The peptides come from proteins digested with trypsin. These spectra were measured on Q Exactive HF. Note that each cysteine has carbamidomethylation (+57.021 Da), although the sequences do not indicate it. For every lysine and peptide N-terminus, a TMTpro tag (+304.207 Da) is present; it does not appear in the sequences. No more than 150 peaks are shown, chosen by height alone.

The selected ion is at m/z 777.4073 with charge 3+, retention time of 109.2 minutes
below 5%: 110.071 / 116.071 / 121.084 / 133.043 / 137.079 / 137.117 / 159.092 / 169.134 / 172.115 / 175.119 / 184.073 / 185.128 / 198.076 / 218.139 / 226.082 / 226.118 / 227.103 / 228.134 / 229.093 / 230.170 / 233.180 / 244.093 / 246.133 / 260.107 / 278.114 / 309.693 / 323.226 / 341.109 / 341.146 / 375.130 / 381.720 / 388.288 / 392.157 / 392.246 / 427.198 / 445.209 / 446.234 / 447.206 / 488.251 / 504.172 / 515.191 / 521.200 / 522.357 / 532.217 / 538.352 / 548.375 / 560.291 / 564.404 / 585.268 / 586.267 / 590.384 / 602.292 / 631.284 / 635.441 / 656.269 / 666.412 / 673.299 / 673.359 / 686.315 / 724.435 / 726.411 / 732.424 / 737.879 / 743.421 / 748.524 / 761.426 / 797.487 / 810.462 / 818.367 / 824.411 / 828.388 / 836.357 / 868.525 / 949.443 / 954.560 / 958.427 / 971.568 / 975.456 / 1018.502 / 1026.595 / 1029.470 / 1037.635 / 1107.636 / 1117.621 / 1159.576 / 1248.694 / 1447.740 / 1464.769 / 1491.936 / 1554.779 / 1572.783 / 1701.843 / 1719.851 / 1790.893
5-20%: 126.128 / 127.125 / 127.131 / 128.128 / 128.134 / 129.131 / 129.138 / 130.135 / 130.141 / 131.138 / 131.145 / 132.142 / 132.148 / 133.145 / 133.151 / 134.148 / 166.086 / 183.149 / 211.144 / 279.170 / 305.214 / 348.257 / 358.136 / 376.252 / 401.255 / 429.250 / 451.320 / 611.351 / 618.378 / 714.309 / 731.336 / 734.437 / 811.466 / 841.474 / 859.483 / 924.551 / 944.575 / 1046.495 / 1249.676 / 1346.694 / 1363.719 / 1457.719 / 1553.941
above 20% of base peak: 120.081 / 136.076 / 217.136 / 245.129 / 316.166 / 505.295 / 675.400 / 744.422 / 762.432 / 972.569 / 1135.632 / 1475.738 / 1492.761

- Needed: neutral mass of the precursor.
  First m/z − 1.00728, then × 3: 2329.200 Da.

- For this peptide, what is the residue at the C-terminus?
  F, phenylalanine.

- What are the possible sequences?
  * AELGSPLYNNEPFAIMLF [very high, 99%]

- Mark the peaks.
  120.081	imm F
121.084	imm F isotope
126.128	reporter ion
127.125	reporter ion
127.131	reporter ion
128.128	reporter ion
128.134	reporter ion
129.131	reporter ion
129.138	reporter ion
130.135	reporter ion
130.141	reporter ion
131.138	reporter ion
131.145	reporter ion
132.142	reporter ion
132.148	reporter ion
133.145	reporter ion
133.151	reporter ion
134.148	reporter ion
136.076	imm Y
137.079	imm Y isotope
166.086	y1
183.149	internal-PL-CO
185.128	internal-AI
211.144	internal-PL
226.082	internal-NE-H2O
227.103	internal-EP
229.093	internal-NN
244.093	internal-NE
245.129	internal-PF
246.133	internal-PF isotope
278.114	internal-YN
279.170	y2
305.214	intact tag
316.166	internal-PFA
341.146	internal-NEP
348.257	a1
358.136	internal-NNE
376.252	b1
392.157	internal-YNN
429.250	internal-PFAI
445.209	internal-EPFA
488.251	internal-PLYN
505.295	b2
521.200	internal-YNNE
560.291	internal-PFAIM
590.384	a3
602.292	internal-PLYNN
618.378	b3
675.400	b4
731.336	internal-PLYNNE
734.437	a5
744.422	b5-H2O
762.432	b5
841.474	b6-H2O
859.483	b6
944.575	a7
954.560	b7-H2O
972.569	b7
1107.636	a8
1117.621	b8-H2O
1135.632	b8
1249.676	b9
1346.694	b10-NH3
1363.719	b10
1464.769	a11
1475.738	b11-NH3
1492.761	b11
1572.783	b12-NH3
1719.851	b13-NH3
1790.893	b14-NH3

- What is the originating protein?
  Striatin-interacting protein 1 (Strip1, G3V8E2), residues 305 to 322.

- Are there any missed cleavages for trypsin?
  There are none.